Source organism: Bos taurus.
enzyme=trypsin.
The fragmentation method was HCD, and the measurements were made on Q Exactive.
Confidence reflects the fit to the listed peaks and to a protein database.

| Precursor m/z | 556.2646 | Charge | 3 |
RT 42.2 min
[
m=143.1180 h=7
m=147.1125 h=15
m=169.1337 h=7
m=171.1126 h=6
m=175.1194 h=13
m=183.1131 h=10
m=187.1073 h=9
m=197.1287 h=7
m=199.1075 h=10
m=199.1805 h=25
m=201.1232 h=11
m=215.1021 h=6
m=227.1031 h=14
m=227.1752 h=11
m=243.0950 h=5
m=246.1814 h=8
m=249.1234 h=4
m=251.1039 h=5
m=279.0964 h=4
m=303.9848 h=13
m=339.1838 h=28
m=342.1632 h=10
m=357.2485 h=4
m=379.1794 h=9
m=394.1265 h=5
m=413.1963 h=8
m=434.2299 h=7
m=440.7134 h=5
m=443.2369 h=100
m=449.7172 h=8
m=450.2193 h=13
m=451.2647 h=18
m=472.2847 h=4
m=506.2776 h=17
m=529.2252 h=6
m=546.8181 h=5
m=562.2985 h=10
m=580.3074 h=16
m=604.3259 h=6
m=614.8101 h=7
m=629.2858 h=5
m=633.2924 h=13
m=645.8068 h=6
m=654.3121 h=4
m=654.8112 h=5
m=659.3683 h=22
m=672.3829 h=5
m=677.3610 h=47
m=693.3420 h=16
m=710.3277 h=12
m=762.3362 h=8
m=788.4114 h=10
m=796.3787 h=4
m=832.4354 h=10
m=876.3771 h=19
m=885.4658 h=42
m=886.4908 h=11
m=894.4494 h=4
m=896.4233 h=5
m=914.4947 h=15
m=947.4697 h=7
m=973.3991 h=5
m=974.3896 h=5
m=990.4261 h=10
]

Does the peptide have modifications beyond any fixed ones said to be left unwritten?
No, nothing to report.

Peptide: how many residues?
Residue count: 13.

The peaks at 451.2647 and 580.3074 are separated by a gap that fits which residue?
That is a gap of 129.0427, so it matches glutamate (E) (residue mass 129.0426).

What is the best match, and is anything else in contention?
FDRVDENNPEYLR
Certainty: 0.99

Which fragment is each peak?
y5 (677.3610); y5(2+) (339.1838); b7 (876.3771); y3 (451.2647); y4 (580.3074); y1 (175.1194); b5 (633.2924); y4-H2O (562.2985); b8 (990.4261); b6 (762.3362); b8-NH3 (973.3991)